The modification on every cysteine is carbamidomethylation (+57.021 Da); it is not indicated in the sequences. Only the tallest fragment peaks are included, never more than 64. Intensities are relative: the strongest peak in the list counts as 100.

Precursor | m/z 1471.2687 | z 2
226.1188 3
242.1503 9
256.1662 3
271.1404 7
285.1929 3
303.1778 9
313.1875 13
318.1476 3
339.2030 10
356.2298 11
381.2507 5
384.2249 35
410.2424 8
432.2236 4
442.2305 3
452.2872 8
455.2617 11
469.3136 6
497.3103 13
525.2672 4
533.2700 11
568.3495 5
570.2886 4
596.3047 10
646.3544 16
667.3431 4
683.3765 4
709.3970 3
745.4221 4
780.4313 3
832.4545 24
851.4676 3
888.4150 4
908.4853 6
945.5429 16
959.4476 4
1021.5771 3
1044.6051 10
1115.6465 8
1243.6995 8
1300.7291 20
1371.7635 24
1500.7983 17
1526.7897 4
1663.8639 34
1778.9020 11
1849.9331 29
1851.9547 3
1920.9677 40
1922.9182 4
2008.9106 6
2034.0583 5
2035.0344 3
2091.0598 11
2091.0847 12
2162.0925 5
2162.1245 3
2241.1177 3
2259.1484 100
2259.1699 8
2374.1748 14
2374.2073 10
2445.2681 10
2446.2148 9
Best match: GALAAIADPAGLAADYEAGGAAVISVLTEQR
Probability: 99%
Calculated monoisotopic mass: 2940.5193 Da | Error: +1.2 ppm | Share of listed intensity explained: 67% | Cleavages seen: 26 of 30 | Taxon: Streptomyces rimosus | Precursor neutral mass: 2940.523 Da | Order not fixed by the main ion series: G1-L3, G20-A21, Q30-R31
Labelled peaks:
303.18,y2
432.22,y3
533.27,y4
646.35,y5
745.42,y6
832.45,y7
945.54,y8
1044.61,y9
1115.65,y10
1243.70,y12
1300.73,y13
1371.76,y14
1500.80,y15
1663.86,y16
1778.90,y17
1849.93,y18
1920.97,y19
2034.06,y20
2091.06,y21
2162.12,y22
2259.17,y23
2374.17,y24
2445.27,y25
242.15,b3
313.19,b4
384.22,b5
497.31,b6
568.35,b7
683.38,b8
780.43,b9
851.47,b10
908.49,b11
1021.58,b12
285.19,a4
356.23,a5
469.31,a6
226.12,int PAG
256.17,int ALA
339.20,int PAGL
410.24,int PAGLA

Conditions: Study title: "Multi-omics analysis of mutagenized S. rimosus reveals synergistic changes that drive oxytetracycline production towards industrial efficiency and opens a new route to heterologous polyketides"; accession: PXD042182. The biological material was derived from Streptomyces rimosus subsp. rimosus. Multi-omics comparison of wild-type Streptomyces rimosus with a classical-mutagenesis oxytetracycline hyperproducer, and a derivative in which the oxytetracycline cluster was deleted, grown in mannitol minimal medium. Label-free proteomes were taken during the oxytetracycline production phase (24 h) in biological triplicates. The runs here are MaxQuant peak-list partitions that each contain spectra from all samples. Conditions of this sample: material: cells. Digestion was done with trypsin. Data acquired on Q Exactive HF. Peaks come from MaxQuant's processed lists, in which most multiply charged fragments are given as 1+.